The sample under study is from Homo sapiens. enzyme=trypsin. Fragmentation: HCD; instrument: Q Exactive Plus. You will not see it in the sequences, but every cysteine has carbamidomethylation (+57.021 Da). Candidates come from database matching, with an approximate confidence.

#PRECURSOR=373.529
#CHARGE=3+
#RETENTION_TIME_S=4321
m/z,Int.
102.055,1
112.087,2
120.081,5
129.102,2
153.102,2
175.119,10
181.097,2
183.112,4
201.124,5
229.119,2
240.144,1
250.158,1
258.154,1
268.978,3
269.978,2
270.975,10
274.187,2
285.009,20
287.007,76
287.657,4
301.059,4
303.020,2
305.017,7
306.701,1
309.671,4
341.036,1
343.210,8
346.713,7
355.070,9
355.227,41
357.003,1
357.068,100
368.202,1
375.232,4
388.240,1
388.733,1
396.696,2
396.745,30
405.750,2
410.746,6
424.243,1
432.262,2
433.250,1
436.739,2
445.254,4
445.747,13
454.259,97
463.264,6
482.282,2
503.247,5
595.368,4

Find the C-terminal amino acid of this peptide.
R, that is, arginine.

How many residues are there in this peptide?
Length: 9 residues.

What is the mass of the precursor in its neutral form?
Subtract 1.00728 from the m/z and multiply the result by 3: 1117.565 Da.

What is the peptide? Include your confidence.
LDT[Phospho]PLRPAR (0.99)

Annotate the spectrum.
ion	m/z
y1	175.12
y3	343.21
y4++	250.16
y5++	306.70
y6++	355.23
y8++	503.25
b2	229.12
y4-NH3	482.28
y5-NH3	595.37
y6-NH3++	346.71
y7-H3PO4++	396.75
y8-H3PO4++	454.26
a2	201.12
imm R-NH3	112.09

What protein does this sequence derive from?
T-lymphocyte surface antigen Ly-9 (LY9, Q9HBG7), residues 518 to 526.

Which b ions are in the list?
b2.